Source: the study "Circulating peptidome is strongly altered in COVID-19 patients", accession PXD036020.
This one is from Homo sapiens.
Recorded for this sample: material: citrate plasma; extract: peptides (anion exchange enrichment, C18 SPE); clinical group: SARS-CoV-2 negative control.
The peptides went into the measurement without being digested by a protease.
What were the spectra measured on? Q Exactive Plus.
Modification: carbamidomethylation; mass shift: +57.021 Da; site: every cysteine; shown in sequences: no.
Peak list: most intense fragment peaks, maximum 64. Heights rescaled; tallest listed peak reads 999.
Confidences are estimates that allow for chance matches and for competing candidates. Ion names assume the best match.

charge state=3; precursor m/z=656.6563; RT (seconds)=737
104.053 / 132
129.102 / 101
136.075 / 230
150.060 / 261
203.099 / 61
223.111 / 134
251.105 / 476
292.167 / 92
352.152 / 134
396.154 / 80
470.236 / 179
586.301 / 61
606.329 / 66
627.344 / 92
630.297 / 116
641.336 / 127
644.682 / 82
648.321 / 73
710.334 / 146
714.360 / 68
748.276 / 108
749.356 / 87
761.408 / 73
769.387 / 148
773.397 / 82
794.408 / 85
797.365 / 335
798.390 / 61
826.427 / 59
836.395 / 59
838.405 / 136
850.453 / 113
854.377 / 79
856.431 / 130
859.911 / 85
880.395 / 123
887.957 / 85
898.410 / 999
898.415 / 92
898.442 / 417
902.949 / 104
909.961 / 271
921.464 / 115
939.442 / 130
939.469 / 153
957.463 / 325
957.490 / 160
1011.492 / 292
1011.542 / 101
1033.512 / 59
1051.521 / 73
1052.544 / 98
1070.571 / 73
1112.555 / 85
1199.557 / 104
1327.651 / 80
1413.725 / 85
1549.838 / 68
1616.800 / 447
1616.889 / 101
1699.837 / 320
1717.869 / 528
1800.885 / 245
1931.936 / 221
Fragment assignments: 898.410 = y8, 1717.869 = b15, 251.105 = b2, 1616.800 = b14, 797.365 = y7, 957.463 = b8, 1699.837 = b15-H2O, 1011.492 = y9, 909.961 = b16 2+, 150.060 = y1, 1800.885 = b16-H2O, 136.075 = Y immonium, 470.236 = b8-H2O 2+, 939.469 = b8-H2O, 769.387 = b6, 710.334 = y6, 838.405 = b7-H2O, 223.111 = a2, 352.152 = y3, 104.053 = M immonium, 856.431 = b7, 641.336 = b5, 880.395 = y8-H2O, 902.949 = y16 2+, 1199.557 = y11, 1052.544 = b9-H2O, 292.167 = internal YK, 1112.555 = y10, 773.397 = b13 2+, 1327.651 = y12, 396.154 = b3-H2O, 1070.571 = b9, 586.301 = b10 2+
What it could be:
  YSYKVQSTITSRMATTM | almost certain, 99%
Chemical formula: C84H138N22O28S2
Precursor error: -1.1 ppm
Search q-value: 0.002
Neutral mass: 1966.947 Da
Order not fixed by the main ion series: Y3-V5, R12-M13